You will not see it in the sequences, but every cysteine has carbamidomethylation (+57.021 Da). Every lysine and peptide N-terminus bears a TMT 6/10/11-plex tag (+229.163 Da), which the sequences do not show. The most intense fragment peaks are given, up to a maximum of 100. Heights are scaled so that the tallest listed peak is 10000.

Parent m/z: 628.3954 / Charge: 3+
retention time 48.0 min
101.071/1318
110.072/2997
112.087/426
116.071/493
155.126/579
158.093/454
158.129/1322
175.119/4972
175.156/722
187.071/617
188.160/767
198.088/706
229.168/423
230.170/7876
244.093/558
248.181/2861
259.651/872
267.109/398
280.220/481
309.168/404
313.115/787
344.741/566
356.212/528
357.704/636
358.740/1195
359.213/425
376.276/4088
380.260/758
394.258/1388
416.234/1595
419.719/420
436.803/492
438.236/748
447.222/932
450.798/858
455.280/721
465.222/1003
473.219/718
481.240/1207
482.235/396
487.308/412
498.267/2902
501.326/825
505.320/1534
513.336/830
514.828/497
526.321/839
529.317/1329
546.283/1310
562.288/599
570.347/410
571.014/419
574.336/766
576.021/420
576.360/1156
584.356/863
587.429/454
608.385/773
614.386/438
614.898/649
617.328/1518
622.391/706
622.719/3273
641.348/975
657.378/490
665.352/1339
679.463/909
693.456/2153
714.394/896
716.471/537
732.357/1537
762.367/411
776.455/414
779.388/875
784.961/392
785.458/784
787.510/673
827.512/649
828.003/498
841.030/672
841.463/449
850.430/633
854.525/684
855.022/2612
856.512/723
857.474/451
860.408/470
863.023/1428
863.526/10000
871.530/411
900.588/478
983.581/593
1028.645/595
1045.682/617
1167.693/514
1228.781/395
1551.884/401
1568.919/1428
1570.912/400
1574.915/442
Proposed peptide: KEAIQKPPER
How sure: very strong
PTMs: only the fixed ones
Elemental formula: C76[13C]12H150N19[15N]3O22
Precursor mass error: +1.9 ppm
Explained intensity: 33%
Backbone bonds with an ion: 7 of 9
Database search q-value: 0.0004
Residues the ladder does not order: P7-E9
Annotation:
* 101.071 = immonium Q
* 112.087 = immonium R-NH3
* 158.093 = y1-NH3
* 175.119 = y1
* 230.170 = tag ion
* 358.740 = b2++
* 394.258 = b3++
* 450.798 = b4++
* 481.240 = y4-NH3
* 498.267 = y4
* 514.828 = b5++
* 584.356 = y8++
* 587.429 = b1
* 622.391 = precursor-H2O+++
* 622.719 = precursor-NH3+++
* 693.456 = b6++
* 716.471 = b2
* 787.510 = b3
* 855.022 = b9++
* 900.588 = b4
* 983.581 = y6
* 1028.645 = b5
* 1167.693 = y8

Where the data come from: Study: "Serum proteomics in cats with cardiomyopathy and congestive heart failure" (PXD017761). Organism: Felis catus. Recorded for this sample: material: serum. Peptides were produced with trypsin as the protease. Measurements were performed with Q Exactive as the instrument.